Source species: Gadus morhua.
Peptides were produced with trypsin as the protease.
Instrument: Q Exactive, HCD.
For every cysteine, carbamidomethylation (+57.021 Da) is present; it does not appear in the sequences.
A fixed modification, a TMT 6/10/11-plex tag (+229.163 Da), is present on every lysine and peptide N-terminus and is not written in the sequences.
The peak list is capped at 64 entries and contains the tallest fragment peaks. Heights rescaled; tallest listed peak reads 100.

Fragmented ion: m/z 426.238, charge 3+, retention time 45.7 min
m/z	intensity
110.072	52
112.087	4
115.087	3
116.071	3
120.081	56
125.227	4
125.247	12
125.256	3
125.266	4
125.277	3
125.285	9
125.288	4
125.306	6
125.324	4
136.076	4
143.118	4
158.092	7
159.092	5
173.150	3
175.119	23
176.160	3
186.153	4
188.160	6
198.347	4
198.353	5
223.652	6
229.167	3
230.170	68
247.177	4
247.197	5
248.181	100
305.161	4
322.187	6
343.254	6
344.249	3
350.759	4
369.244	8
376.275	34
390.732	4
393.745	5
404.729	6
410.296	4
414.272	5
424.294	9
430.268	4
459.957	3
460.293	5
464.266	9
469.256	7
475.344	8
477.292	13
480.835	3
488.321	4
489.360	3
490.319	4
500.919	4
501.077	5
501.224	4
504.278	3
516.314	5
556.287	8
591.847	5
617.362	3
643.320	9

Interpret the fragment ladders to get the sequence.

Precursor m/z 426.238, charge 3+, neutral mass 1275.692 Da.

Start at 19.018 (water plus a proton) and follow the y series from the C-terminus:
y1 175.119: +156.101 = R
y2 322.187: +147.068 = F
y3 469.256: +147.069 = F
y4 556.287: +87.031 = S
y5 643.320: +87.033 = S
Subtracting the last y ion from MH+: 633.38 = a stretch that the mass alone does not identify

That gives <gap 633.38>SSFFR; these steps do not settle the rest.

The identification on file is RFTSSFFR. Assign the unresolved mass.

- [TMT6plex]-RFT: calculated 633.380, observed 633.38
Its calculated mass is 1275.693 Da, and the precursor gives 1275.692.

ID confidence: 99%
Annotated peaks:
112.087 → imm(R-17)
120.081 → imm(F)
158.092 → y1-17
175.119 → y1
230.170 → whole tag
305.161 → y2-17
322.187 → y2
404.729 → b5^2+
469.256 → y3
516.314 → b2-17
556.287 → y4
617.362 → b3-17
643.320 → y5